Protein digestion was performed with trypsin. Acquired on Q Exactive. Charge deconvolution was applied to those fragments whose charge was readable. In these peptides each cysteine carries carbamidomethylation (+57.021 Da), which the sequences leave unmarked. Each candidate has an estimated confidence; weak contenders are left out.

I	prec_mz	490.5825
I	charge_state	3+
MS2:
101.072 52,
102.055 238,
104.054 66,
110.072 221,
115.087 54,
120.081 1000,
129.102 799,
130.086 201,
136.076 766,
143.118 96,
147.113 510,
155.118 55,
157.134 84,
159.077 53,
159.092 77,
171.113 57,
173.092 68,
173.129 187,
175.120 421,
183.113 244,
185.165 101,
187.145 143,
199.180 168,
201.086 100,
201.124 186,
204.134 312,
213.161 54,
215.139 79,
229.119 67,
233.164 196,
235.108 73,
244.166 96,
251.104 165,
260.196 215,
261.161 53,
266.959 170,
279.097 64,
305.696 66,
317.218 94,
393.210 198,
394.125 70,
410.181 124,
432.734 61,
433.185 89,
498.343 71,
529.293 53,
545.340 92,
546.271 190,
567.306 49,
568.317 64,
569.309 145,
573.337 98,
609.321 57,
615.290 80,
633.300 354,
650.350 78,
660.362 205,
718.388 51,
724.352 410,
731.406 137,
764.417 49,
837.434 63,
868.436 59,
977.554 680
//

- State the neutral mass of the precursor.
  Subtract 1.00728 from the m/z and multiply the result by 3: 1468.726 Da.

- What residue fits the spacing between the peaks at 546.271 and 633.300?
  The peaks are 87.029 apart, matching serine (S) with residue mass 87.032.

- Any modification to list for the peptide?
  Yes, the following: oxidation on M1.

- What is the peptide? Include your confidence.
  M(+15.99)RELSLDDYALK [0.99]

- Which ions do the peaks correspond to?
  147.113 y1, 260.196 y2, 609.321 y5, 724.352 y6, 837.434 y7, 433.185 b3, 546.271 b4, 633.300 b5, 129.102 y1-H2O, 130.086 y1-NH3, 615.290 b5-H2O, 394.125 internal DDY, 102.055 E immonium, 104.054 M immonium, 136.076 Y immonium

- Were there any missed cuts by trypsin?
  It contains 1, located after R2.